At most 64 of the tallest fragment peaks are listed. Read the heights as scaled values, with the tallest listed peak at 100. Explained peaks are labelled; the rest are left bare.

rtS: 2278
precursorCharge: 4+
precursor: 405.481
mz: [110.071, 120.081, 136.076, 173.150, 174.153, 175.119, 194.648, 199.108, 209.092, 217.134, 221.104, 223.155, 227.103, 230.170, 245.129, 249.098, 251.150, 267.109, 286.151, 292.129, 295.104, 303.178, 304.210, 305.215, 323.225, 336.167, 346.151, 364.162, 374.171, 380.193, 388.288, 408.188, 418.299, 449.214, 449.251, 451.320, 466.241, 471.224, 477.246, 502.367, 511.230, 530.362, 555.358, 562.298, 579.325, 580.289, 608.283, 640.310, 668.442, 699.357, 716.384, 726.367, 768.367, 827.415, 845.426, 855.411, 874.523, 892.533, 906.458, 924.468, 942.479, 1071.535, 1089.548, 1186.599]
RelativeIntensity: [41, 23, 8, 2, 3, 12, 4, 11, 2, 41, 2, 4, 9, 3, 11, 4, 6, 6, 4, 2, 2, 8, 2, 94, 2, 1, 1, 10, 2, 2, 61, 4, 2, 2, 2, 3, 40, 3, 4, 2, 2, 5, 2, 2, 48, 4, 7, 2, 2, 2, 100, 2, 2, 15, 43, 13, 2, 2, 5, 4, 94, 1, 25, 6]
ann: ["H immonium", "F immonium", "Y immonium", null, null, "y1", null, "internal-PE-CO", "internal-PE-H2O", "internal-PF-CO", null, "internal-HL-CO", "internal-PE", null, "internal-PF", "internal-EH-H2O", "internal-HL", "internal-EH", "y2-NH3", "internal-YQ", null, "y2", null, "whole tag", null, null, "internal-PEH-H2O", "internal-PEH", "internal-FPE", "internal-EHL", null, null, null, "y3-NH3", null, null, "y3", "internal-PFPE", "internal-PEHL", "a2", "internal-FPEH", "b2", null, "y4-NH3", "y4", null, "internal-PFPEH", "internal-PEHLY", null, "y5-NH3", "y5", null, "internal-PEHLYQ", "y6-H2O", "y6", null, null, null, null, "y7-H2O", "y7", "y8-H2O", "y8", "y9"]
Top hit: [TMTpro]-KPFPEHLYQR
Estimated confidence: highly likely, 90%
Other candidates: K[TMTpro]PFPEHLYQR (less likely, 5%)
Too few site-determining ions to place the modification firmly.
PTMs: a TMTpro tag on the N-terminus; Intensity explained: 85%; Bonds covered: 9 of 9; From protein: Dihydropyrimidinase-related protein 1 (Crmp1, Q62950); Location: 472-481; Species: Rattus norvegicus; Observed mass: 1617.895 Da; Order not shown by the fragments: none

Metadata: Sample species: Rattus norvegicus. Protease used: trypsin. Mass spectrometer used: Q Exactive HF.